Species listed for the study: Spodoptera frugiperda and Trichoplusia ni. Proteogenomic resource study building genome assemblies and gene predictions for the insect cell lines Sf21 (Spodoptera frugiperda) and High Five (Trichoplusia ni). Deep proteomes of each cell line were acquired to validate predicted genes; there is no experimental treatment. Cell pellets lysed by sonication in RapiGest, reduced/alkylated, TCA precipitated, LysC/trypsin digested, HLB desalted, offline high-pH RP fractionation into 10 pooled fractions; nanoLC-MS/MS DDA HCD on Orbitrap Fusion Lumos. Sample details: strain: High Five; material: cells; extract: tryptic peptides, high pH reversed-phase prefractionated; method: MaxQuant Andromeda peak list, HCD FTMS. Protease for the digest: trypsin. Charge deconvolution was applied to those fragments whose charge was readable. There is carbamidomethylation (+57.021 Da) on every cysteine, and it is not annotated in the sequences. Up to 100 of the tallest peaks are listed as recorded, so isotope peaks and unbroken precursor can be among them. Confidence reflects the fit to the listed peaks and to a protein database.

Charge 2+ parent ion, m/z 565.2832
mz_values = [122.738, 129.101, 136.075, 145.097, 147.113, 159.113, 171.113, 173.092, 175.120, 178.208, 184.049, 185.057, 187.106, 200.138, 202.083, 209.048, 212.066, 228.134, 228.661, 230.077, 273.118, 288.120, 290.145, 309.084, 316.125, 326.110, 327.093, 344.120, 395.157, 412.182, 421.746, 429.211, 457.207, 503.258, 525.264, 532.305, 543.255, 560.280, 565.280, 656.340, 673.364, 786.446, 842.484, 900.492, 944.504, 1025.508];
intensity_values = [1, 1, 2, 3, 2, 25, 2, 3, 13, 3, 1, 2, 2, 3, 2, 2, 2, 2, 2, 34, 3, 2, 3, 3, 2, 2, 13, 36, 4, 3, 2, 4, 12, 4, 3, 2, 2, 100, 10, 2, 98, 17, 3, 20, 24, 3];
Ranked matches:
1) DNNLIGNVDR (prob. 99%)
PTMs: none | Chemical formula: C45H76N16O18 | Share of listed intensity explained: 80% | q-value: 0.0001 | Residues the ladder does not order: D1-N2, N7-V8
Ion assignments:
- 560.280: y5+
- 673.364: y6+
- 344.120: b3+
- 230.077: b2+
- 900.492: y8+
- 786.446: y7+
- 327.093: b3-NH3+
- 175.120: y1+
- 457.207: b4+
- 565.280: parent++
- 503.258: y4+
- 429.211: a4+
- 200.138: internal NL-CO
- 290.145: y2+
- 273.118: y2-NH3+
- 212.066: b2-H2O+
- 326.110: b3-H2O+
- 656.340: y6-NH3+
- 202.083: a2+
- 228.134: internal NL
- 543.255: y5-NH3+
- 316.125: a3+
- 171.113: internal IG